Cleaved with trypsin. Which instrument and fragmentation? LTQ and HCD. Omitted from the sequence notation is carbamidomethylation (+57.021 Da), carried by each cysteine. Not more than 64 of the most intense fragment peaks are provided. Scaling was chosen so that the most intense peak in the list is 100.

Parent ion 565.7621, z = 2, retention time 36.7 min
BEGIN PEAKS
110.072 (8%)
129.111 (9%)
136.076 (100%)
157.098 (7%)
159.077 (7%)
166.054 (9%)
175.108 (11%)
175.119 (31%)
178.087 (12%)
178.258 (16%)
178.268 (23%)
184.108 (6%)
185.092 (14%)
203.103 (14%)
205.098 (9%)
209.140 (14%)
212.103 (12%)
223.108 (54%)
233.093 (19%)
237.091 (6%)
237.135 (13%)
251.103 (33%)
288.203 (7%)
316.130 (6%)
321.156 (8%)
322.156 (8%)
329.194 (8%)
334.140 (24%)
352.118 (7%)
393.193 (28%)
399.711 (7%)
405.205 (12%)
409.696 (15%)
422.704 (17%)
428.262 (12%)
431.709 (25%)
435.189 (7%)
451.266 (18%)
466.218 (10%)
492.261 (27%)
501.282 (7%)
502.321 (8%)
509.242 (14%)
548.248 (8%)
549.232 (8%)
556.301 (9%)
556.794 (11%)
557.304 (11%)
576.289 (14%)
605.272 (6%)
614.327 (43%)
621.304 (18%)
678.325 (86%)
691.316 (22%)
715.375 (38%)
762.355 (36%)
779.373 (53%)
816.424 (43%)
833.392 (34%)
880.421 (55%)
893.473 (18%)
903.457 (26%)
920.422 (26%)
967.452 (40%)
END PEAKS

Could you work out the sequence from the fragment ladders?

The precursor sits at m/z 565.7621 with charge 2+, so the neutral mass is 1129.510 Da.

y series (read from the C-terminus; start 19.018, water plus a proton):
y1 175.119: +156.101 = R
y2 322.156: +147.037 = M(+15.99)
y3 393.193: +71.037 = A
y4 492.261: +99.068 = V
y5 621.304: +129.043 = E
y6 678.325: +57.021 = G
y7 779.373: +101.048 = T
y8 880.421: +101.048 = T
y9 967.452: +87.031 = S
Gap from the last y ion to MH+: 163.06 = Y

So the match is YSTTGEVAM(ox)R, and its mass works out to 1129.507 Da.

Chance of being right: 99%
Fragment ions:
136.08 Y immonium
678.33 y6
880.42 y8
223.11 a2
779.37 y7
816.42 y8-64
614.33 y6-64
967.45 y9
715.38 y7-64
251.10 b2
175.12 y1
393.19 y3
492.26 y4
903.46 y9-64
431.71 y8-18^2
334.14 b3-18
233.09 b2-18
621.30 y5
185.09 TT-18 internal
203.10 TT internal
428.26 y4-64
175.11 TT-28 internal
557.30 y5-64
329.19 y3-64
322.16 y2
159.08 TG internal
435.19 b4-18